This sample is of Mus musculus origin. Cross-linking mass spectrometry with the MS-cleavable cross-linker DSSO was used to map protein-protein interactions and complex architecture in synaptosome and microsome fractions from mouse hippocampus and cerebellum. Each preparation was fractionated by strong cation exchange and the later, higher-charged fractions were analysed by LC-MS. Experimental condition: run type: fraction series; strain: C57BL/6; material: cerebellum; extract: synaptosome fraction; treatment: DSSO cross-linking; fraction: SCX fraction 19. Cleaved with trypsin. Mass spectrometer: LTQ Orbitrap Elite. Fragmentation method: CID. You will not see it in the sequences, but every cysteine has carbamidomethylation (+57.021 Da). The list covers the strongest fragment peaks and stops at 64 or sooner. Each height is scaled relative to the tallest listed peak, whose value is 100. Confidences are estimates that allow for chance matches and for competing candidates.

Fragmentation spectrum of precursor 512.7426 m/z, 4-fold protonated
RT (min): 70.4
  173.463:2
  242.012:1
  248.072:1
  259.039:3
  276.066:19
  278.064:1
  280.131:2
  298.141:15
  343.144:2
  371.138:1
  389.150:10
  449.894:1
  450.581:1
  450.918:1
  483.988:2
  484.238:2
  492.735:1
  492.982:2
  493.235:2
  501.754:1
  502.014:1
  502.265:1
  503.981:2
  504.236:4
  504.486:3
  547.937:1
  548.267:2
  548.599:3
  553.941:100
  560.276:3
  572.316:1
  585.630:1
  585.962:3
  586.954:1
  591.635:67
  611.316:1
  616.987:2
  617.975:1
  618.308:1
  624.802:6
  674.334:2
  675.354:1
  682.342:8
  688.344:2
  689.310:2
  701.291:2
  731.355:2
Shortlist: {"DCLPTNVECSRYHLQR": 0.90}
Mods: only the fixed ones | Molecular formula: C84H134N28O28S2 | Error: +2.4 ppm | Intensity explained: 74% | Backbone bonds with an ion: 7 of 15 | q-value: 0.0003 | Protein match: Reelin (Reln, Q60841) | Species: Mus musculus
Matched peaks:
- y13³⁺, 553.94
- y14³⁺, 591.64
- b2, 276.07
- b3, 389.15
- y9²⁺, 624.80
- y8²⁺, 560.28
- y10²⁺, 674.33
- y11²⁺, 731.36
- b6, 701.29
- y15⁴⁺ iso1, 484.24
- y15⁴⁺, 483.99
- a2, 248.07
- b3-H2O, 371.14
- y10³⁺, 449.89